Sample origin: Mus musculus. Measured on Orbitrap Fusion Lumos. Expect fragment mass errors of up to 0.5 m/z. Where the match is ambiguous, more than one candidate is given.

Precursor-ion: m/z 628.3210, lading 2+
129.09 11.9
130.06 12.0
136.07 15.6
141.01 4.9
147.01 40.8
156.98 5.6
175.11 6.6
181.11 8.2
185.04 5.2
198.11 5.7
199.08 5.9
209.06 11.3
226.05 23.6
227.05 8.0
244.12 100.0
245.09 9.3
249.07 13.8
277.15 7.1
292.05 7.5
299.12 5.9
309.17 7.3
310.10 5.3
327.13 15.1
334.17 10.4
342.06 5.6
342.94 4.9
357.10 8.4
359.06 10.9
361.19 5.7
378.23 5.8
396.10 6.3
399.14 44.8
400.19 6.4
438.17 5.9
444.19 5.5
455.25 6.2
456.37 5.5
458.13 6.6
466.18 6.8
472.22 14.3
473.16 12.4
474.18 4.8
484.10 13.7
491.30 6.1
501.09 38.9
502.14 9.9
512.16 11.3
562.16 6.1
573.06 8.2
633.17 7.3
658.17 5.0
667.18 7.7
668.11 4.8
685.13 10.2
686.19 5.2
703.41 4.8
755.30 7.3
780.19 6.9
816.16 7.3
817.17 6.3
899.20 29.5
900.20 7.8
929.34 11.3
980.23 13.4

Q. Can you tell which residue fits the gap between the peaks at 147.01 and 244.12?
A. Peak-to-peak difference 97.11; matches proline (P), residue mass 97.05.

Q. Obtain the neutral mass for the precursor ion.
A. Mass (neutral) 1254.627 Da, computed as (m/z − 1.00728) × 2.

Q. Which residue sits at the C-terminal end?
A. Residue: lysine (K).

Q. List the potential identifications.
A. KVEFVS(ph)ELPK
Estimated confidence: good
Could also be: EPVLNDDLPSR via the M+1 peak (speculative)
More than one peptide fits the precursor and some of the fragments.

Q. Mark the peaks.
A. 129.09 is y1-H2O+, 130.06 is y1-NH3+, 147.01 is y1+, 226.05 is y2-H2O+, 244.12 is y2+, 327.13 is y5++, 357.10 is y3+ or b3+, 899.20 is b7+ or y7+

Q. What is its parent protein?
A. Acyl-coenzyme A synthetase ACSM1, mitochondrial (Acsm1, Q91VA0), residues 545 to 554.